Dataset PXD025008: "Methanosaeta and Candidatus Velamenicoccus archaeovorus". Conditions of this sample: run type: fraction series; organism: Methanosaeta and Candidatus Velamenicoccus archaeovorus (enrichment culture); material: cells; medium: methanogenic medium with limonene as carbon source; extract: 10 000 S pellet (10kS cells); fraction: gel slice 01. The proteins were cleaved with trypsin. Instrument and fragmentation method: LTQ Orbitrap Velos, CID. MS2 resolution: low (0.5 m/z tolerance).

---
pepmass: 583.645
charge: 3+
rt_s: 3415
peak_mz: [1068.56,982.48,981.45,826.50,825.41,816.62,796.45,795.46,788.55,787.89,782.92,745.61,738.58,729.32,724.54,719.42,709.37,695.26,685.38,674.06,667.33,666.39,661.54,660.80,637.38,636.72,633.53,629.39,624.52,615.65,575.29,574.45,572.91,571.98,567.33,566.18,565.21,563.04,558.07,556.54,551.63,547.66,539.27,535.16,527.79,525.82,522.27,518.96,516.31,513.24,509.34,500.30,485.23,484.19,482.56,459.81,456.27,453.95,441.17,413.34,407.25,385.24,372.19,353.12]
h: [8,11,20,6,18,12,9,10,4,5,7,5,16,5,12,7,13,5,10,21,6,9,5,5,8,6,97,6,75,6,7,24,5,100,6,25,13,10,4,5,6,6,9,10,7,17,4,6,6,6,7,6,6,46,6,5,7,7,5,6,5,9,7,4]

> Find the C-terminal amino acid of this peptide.
K (lysine).

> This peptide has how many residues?
Residues: 16.

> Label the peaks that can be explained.
407.25 -> y3 +FLK, 637.38 -> y5 +MV, 724.54 -> y6 +S, 527.79 -> y9(2+) +TQT, 633.53 -> y11(2+) +PN, 385.24 -> b4, 484.19 -> b5 +V, 513.24 -> b10(2+), 624.52 -> y11-18(2+), 674.06 -> y12-18(2+), 738.58 -> y13-18(2+), 816.62 -> y15-18(2+), 825.41 -> y7 or y15(2+), 485.23 -> b5+i

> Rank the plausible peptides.
VGVEVPNTQTSMVFLK
Est. probability: 0.99

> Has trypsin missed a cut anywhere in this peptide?
The peptide contains none.